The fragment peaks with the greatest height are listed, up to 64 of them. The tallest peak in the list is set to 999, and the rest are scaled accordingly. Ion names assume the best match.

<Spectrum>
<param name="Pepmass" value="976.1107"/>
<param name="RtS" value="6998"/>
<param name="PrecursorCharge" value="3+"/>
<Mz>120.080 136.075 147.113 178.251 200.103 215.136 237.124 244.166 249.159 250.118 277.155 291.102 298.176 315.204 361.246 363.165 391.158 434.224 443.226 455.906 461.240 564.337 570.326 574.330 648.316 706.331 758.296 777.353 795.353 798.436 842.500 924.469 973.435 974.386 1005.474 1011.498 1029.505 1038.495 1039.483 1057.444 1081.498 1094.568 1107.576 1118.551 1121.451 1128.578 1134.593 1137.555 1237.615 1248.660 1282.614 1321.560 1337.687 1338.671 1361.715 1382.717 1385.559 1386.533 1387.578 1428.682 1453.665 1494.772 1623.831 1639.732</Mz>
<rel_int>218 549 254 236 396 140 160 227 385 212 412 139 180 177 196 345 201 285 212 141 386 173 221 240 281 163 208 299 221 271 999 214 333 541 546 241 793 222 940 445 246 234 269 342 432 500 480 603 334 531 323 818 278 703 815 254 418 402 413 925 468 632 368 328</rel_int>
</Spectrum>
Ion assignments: 120.080 [immonium F], 136.075 [immonium Y], 147.113 [y1], 277.155 [b5-NH3(2+)], 570.326 [b5], 706.331 [b13-NH3(2+)], 758.296 [y6], 795.353 [y7-CH4SO], 798.436 [b7], 974.386 [y8], 1011.498 [b9-H2O], 1029.505 [b9], 1057.444 [y9-CH4SO], 1121.451 [y9], 1128.578 [b10], 1321.560 [y11-CH4SO], 1385.559 [y11], 1428.682 [b13]
Likeliest peptide: KAEQIIDC[Carbamidomethyl]AVENGITYFDTADM[Oxidation]YDK - 45% / KAEQILDC[Carbamidomethyl]AVENGITYFDTADM[Oxidation]YDK - 45%
Neutral mass: 2925.310 Da

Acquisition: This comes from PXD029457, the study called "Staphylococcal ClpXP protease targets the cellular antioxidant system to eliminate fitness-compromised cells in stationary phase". Derived from Staphylococcus aureus. The study asks how Staphylococcus aureus maintains population fitness in stationary phase after growth with excess glucose, proposing that acetate-induced protein damage triggers ClpXP-dependent cell death by degrading antioxidant capacity. Proteomes of a clpP mutant and wild type were compared in stationary phase, with three biological replicates per group. Proteolytic enzyme: trypsin. Spectrometer: Orbitrap Fusion Lumos.